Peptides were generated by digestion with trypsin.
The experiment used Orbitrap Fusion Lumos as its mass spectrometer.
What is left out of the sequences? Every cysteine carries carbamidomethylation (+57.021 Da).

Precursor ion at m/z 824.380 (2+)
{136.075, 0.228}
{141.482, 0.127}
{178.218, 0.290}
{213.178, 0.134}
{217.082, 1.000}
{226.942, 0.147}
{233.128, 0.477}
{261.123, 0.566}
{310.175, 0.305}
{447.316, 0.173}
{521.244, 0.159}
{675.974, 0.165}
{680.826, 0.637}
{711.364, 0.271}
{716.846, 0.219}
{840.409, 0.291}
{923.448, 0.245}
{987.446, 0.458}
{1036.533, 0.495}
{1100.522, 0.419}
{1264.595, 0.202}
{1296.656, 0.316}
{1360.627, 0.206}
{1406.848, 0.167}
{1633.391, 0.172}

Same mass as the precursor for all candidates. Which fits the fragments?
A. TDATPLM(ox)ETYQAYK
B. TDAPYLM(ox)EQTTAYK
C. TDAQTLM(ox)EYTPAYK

B, namely TDAPYLM(ox)EQTTAYK. Per candidate, the matched b and y ions number 4 for A, 8 for B and 4 for C.

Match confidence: 0.99
Fragment assignments: y2 = 310.175, y6 = 711.364, y7 = 840.409, y8 = 987.446, y9 = 1100.522, y11 = 1360.627, y11++ = 680.826, b2 = 217.082, y8-CH4SO = 923.448, y9-CH4SO = 1036.533, int PY-CO = 233.128, int PY = 261.123, int PYLM(ox) = 521.244, imm Y = 136.075